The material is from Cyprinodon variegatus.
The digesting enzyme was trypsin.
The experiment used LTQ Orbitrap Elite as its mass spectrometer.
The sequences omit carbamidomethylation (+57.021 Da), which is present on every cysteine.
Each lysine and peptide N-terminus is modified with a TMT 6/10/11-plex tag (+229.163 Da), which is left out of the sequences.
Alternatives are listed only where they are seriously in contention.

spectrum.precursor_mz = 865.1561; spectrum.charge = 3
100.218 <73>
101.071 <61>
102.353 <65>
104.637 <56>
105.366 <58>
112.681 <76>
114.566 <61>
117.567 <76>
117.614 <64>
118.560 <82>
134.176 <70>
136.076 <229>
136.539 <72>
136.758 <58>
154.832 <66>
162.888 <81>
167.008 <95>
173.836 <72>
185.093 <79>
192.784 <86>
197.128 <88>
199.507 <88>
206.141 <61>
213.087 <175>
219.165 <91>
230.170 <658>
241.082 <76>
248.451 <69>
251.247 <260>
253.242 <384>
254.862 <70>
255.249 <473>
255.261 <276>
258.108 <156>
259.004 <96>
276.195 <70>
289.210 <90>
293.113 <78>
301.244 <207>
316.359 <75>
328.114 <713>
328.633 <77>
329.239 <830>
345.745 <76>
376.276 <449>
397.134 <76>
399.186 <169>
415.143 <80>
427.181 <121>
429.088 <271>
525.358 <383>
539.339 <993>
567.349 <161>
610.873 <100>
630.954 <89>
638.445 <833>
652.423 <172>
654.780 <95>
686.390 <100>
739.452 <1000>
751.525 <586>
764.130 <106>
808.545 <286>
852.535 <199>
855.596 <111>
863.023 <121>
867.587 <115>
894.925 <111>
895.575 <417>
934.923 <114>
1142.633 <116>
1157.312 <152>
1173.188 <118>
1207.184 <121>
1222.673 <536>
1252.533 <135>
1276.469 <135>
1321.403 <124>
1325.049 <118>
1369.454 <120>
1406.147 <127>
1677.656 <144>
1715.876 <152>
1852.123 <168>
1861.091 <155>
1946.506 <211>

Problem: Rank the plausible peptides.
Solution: VPVILGSPDDVQEYISIYK
ID confidence: 0.99

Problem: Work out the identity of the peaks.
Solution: 101.071 = immonium Q | 136.076 = immonium Y | 185.093 = int. SP | 197.128 = int. PV | 213.087 = int. PD | 230.170 = intact tag | 258.108 = int. QE | 293.113 = int. EY | 301.244 = a1 | 328.114 = int. PDD | 329.239 = b1 | 376.276 = y1 | 415.143 = int. SPDD | 427.181 = int. PDDV | 525.358 = b3 | 539.339 = y2 | 567.349 = int. PVILGS | 638.445 = b4 | 652.423 = y3 | 686.390 = y9 2+ | 739.452 = y4 | 751.525 = b5 | 808.545 = b6 | 852.535 = y5 | 867.587 = a7 | 895.575 = b7 | 1222.673 = b10

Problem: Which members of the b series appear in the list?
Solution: b1, b3, b4, b5, b6, b7 and b10.

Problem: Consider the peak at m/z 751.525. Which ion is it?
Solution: m/z 751.525 is assigned as b5, that is, the first 5 residues (VPVIL), charge 1+.

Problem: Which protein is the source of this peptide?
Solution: Fructose-1,6-bisphosphatase 1 (A0A3Q2C6C7), residues 338 to 356 (other genes whose proteins hold it: 1).